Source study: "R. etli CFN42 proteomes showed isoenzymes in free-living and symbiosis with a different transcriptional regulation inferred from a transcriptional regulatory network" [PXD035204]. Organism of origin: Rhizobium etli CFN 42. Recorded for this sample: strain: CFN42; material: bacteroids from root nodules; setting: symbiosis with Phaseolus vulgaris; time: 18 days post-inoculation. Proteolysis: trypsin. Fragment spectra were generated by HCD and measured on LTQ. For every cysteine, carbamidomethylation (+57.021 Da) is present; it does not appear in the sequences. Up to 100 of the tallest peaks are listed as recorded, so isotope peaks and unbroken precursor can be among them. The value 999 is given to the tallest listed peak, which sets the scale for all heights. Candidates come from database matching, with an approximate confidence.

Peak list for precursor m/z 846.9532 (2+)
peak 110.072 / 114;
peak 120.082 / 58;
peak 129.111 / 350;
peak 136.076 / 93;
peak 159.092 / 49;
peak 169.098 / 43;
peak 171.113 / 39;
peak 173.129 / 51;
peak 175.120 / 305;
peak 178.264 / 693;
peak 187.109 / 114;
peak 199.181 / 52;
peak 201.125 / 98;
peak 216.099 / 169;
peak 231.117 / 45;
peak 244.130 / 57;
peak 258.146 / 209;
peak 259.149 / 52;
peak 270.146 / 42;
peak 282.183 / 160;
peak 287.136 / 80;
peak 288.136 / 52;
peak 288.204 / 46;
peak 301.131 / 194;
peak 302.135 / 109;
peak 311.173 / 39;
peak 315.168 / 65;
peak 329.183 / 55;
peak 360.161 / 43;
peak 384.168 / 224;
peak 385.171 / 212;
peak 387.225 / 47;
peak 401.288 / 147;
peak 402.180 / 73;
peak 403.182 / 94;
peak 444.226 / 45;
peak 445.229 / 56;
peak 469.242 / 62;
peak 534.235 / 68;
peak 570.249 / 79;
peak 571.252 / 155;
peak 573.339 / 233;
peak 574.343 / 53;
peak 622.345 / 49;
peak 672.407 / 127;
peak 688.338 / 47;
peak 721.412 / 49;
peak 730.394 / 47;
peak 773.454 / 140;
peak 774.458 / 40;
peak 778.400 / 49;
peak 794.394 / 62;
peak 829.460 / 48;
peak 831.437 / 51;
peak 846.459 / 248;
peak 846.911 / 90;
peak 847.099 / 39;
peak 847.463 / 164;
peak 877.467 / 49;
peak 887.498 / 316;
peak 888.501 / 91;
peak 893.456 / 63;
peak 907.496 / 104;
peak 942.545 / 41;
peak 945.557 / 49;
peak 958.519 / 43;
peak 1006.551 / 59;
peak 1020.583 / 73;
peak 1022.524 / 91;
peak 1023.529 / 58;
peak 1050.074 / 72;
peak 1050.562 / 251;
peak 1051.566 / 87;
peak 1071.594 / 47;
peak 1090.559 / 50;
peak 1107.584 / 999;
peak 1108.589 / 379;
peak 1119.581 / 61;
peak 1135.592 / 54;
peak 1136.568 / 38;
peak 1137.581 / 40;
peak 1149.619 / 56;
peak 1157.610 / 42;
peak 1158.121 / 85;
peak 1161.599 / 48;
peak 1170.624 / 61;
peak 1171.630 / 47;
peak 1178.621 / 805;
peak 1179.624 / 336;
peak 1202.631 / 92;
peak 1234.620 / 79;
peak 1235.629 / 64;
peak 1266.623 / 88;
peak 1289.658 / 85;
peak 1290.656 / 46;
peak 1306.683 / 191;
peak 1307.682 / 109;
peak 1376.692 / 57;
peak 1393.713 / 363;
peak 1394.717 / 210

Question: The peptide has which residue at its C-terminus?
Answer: Arginine, written R.

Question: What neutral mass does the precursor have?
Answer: 1691.892 Da, i.e. (m/z − 1.00728) × 2.

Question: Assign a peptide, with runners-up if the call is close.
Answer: {"VSISQAGYNTVGDLLR": 0.99}

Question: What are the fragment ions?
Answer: 1107.584 is y10; 1178.621 is y11; 1108.589 is y10 13C; 1393.713 is y13; 1179.624 is y11 13C; 887.498 is y8; 175.120 is y1; 1050.562 is y9; 573.339 is y5; 1394.717 is y13 13C; 258.146 is int. TVG; 1306.683 is y12; 216.099 is int. SQ; 282.183 is b3-H2O; 401.288 is y3; 773.454 is y7; 672.407 is y6; 187.109 is b2; 1307.682 is y12 13C; 201.125 is int. SI; 136.076 is imm. Y; 888.501 is y8 13C; 1051.566 is y9 13C; 1289.658 is y12-NH3; 287.136 is int. SQA; 315.168 is int. NTV; 1376.692 is y13-NH3; 329.183 is int. ISQ; 574.343 is y5 13C; 259.149 is int. TVG 13C; 173.129 is int. SI-CO; 1090.559 is y10-NH3; 1161.599 is y11-NH3; 387.225 is b4; 1290.656 is y12-NH3 13C; 288.204 is y2; 169.098 is b2-H2O; 774.458 is y7 13C; 311.173 is int. ISQ-H2O

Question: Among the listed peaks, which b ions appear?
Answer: b2 and b4.

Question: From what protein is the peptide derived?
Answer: Glycosyltransferase protein (RHE_PE00036, Q2K029), residues 283 to 298.